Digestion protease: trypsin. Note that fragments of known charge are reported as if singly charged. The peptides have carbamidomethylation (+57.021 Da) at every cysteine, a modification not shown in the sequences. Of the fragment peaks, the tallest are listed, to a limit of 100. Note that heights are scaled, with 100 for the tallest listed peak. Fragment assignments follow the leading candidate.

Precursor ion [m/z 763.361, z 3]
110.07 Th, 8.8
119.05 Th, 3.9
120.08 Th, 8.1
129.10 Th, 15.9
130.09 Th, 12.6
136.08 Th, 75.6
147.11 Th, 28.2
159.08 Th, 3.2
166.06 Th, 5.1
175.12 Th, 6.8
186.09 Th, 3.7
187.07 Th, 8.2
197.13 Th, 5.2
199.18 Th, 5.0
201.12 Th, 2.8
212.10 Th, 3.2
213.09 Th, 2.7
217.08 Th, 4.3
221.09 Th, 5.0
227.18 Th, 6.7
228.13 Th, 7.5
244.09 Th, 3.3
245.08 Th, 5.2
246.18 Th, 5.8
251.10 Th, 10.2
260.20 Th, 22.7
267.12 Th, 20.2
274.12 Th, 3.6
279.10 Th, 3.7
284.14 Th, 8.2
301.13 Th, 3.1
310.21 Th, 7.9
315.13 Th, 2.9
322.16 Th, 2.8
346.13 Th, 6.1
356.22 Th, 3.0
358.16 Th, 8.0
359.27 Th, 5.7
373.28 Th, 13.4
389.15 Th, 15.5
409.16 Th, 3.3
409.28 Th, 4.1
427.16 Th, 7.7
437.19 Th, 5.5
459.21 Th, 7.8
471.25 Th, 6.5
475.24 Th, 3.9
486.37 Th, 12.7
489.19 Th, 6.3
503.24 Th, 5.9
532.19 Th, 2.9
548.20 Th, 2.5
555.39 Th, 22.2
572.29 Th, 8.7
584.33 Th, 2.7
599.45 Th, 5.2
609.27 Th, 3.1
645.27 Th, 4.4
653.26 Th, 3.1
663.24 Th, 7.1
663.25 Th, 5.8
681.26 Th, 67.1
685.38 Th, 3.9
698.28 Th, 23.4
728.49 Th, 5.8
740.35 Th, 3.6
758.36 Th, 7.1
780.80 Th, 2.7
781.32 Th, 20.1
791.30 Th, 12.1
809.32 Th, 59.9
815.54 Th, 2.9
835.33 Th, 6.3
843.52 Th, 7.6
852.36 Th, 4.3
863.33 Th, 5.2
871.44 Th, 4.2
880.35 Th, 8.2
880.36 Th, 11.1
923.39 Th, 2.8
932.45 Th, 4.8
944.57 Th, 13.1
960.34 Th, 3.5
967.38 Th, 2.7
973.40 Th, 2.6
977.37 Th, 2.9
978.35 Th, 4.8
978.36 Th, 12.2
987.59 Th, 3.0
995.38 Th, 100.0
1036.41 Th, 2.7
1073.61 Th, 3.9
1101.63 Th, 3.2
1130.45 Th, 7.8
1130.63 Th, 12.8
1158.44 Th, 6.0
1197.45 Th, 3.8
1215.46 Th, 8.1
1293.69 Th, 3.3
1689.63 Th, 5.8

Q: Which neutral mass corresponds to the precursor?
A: 2287.061 Da, i.e. (m/z − 1.00728) × 3.

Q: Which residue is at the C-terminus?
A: Lysine, written K.

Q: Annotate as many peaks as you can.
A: 147.11: y1 | 260.20: y2 | 373.28: y3 | 486.37: y4 | 599.45: y5 | 728.49: y6 | 843.52: y7 | 944.57: y8 | 1073.61: y9 | 1130.63: y10 | 1293.69: y11 | 166.06: b1 | 322.16: b2 | 437.19: b3 | 681.26: b5 | 809.32: b6 | 880.36: b7 | 995.38: b8 | 1158.44: b9 | 1215.46: b10 | 780.80: b13(2+) | 1689.63: b14 | 129.10: y1-18 | 130.09: y1-17 | 663.25: b5-18 | 791.30: b6-18 | 863.33: b7-17 | 977.37: b8-18 | 978.35: b8-17 | 489.19: b8-18(2+) | 1197.45: b10-18 | 653.26: a5 | 781.32: a6 | 852.36: a7 | 967.38: a8 | 1130.45: a9 | 159.08: int. AD-28 | 187.07: int. AD | 199.18: int. IL-28 | 217.08: int. TD | 221.09: int. YG | 227.18: int. IL | 244.09: int. DQ | 245.08: int. DE | 251.10: int. DY-28 | 279.10: int. DY | 315.13: int. DQA | 346.13: int. ETD | 356.22: int. EIL | 358.16: int. DEI | 459.21: int. TDEI | 471.25: int. DEIL | 110.07: H immonium | 136.08: Y immonium

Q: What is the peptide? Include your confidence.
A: {"(+27.99)-HRDEDQADYGETDEILIIK": "very likely"}

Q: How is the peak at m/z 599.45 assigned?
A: Ion y5 is the peak at m/z 599.45: the last 5 residues (ILIIK), charge 1+.

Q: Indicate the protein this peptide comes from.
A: DNA-directed RNA polymerase II subunit RPB3 (SFRICE_024414, A0A2H1WN37, Spodoptera frugiperda), residues 134 to 152 (shared; other genes: 2).

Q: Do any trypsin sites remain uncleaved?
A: 1, located after R2.